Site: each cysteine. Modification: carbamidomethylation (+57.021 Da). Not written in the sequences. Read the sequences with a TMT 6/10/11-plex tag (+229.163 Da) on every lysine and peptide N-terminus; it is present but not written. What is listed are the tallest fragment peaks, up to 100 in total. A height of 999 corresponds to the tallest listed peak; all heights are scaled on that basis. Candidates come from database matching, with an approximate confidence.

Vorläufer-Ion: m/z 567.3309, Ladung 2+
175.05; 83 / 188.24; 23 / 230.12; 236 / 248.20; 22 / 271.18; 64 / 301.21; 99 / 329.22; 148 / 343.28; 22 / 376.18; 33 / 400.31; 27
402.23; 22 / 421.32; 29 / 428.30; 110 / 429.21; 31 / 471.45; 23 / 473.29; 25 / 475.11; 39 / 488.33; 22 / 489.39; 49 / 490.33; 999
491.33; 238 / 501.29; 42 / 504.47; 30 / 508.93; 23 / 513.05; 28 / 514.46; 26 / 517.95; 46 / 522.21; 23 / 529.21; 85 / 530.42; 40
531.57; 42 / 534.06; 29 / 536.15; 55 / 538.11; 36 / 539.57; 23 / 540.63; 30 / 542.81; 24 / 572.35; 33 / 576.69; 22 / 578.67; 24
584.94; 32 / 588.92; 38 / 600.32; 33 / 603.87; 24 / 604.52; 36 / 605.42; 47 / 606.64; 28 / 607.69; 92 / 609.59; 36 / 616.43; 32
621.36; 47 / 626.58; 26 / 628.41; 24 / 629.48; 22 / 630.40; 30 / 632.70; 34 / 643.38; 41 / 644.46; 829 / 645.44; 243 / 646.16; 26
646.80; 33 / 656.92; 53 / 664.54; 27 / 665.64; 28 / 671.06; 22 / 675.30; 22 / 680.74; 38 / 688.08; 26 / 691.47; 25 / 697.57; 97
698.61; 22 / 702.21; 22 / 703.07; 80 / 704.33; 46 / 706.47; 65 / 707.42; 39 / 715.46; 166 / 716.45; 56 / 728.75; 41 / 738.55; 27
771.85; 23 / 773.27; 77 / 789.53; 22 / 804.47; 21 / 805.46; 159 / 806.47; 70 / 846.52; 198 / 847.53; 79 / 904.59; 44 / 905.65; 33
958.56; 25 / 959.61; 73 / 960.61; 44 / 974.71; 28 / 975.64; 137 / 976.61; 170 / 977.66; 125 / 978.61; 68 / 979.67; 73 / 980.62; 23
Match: VVTDAMLR (prob. 0.99)
PTMs: only the fixed ones
Share of listed intensity explained: 58%
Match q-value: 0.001
Protein match: Malic enzyme (PECAL_2P04230, A0A8J2WU77)
Position in protein: 534-541
Organism: Pelagomonas calceolata
Precursor neutral mass: 1132.647 Da
Fragment matches: {"y1": 175.05, "y2-NH3": 271.18, "a1": 301.21, "b1": 329.22, "a2": 400.31, "y3-NH3": 402.23, "b2": 428.30, "b2+i": 429.21, "y4-NH3": 473.29, "y4": 490.33, "y4+i": 491.33, "b3": 529.21, "y5": 605.42, "b4": 644.46, "b4+i": 645.44, "b5-H2O": 697.57, "b5-H2O+i": 698.61, "y6": 706.47, "y6+i": 707.42, "b5": 715.46, "b5+i": 716.45, "y7": 805.46, "y7+i": 806.47, "b6": 846.52, "b6+i": 847.53, "b7": 959.61, "b7+i": 960.61}

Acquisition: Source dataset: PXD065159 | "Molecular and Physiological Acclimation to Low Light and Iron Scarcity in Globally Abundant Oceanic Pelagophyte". This one is from Pelagomonas calceolata. Sample details: strain: CCMP1756; material: cells; medium: Aquil synthetic seawater; mixed conditions: iron replete, deplete and resupply at high and low light, day and night, plus pooled reference; fraction: 10. Proteins were subjected to digestion with trypsin. Instrument: LTQ Orbitrap Velos (fragmentation by CID). MS2 resolution: low (0.5 m/z tolerance).